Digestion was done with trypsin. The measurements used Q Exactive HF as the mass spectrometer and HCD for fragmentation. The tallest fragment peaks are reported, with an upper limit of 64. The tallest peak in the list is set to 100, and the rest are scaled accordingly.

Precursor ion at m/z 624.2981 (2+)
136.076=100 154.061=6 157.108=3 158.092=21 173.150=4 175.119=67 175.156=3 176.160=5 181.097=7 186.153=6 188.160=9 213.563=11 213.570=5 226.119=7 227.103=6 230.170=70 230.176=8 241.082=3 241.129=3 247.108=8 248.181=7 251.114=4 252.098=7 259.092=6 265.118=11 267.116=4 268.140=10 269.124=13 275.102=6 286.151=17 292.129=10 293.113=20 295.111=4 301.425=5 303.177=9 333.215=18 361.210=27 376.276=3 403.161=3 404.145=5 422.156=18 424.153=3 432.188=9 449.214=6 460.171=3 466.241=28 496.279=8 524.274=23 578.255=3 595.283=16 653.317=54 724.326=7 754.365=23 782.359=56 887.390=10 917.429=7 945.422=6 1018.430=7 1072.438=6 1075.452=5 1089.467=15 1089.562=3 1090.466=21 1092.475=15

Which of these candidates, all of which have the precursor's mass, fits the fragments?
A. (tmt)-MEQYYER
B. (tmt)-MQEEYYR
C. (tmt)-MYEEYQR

It is C, (tmt)-MYEEYQR. For the b and y ions, the match counts are 3 for A, 3 for B and 11 for C.

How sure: high
Interpreted peaks: 136.076 (imm(Y)), 157.108 (y1-H2O), 158.092 (y1-NH3), 175.119 (y1), 230.170 (whole tag), 241.082 (EE-H2O internal), 259.092 (EE internal), 265.118 (YE-CO internal), 275.102 (YE-H2O internal), 286.151 (y2-NH3), 292.129 (YQ internal), 293.113 (YE internal), 303.177 (y2), 333.215 (a1), 361.210 (b1), 404.145 (YEE-H2O internal), 422.156 (YEE internal), 449.214 (y3-NH3), 466.241 (y3), 496.279 (a2), 524.274 (b2), 578.255 (y4-NH3), 595.283 (y4), 653.317 (b3), 724.326 (y5), 754.365 (a4), 782.359 (b4), 887.390 (y6), 917.429 (a5), 945.422 (b5)